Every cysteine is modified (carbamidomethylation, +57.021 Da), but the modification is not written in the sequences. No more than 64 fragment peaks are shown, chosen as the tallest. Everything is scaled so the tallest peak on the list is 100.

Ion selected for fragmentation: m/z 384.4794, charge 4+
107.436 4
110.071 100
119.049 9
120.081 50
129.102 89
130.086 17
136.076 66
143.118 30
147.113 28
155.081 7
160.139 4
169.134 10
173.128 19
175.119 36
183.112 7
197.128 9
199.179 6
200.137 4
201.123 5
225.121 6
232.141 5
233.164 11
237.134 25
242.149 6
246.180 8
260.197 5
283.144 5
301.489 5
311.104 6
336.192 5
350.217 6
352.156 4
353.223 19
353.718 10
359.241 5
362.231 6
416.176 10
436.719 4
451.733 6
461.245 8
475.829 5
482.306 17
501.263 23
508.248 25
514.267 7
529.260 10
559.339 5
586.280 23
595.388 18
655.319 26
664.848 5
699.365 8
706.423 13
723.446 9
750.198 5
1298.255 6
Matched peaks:
147.11: y1 +K
246.18: y2 +V
482.31: y4 +VH
595.39: y5 +L
723.45: y6 +Q
362.23: y6^2
586.28: b6
699.37: b7 +I
129.10: y1-H2O
130.09: y1-NH3
706.42: y6-NH3
353.72: y6-NH3^2
143.12: a2
350.22: LVH internal
416.18: KDGD internal
110.07: Imm-H
Best match: AVKDGDIIQLVHVK
Posterior probability: 98%
Modified residues: none
Backbone bonds with an ion: 7 of 13
Order not shown by the fragments: A1-D6, V11-H12

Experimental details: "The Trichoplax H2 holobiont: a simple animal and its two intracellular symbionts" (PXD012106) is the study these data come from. Organism of origin: Trichoplax sp. H2. Sample details: material: whole animals. Digestion enzyme: trypsin. How were the spectra acquired? On Q Exactive, using HCD.